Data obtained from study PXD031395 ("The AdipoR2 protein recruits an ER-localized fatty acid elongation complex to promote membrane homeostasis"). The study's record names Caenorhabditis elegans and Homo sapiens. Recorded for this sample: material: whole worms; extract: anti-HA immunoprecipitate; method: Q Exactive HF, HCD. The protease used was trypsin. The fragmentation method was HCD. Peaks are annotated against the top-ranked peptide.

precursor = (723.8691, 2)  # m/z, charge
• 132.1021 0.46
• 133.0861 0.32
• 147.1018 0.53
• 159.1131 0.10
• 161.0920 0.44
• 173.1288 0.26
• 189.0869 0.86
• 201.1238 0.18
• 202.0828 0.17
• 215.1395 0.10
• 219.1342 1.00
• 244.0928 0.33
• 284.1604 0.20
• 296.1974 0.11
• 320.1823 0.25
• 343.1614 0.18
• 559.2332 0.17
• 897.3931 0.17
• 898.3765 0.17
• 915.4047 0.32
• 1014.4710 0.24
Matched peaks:
132.10: y1
159.11: a2
161.09: int. TS-CO
189.09: int. TS
201.12: y2-H2O
202.08: int. SN
215.14: int. IT
219.13: y2
244.09: int. NE
320.18: y3
343.16: int. DQV
559.23: b5
897.39: b8-H2O
898.38: b8-NH3
915.40: b8
1014.47: b9
Peptide candidates:
#1 VSNEELDQVITSL (confidence 99%)
Chemical formula: C61H103N15O25; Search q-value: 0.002; Stretches of unproven order: V1-E5, L6-Q8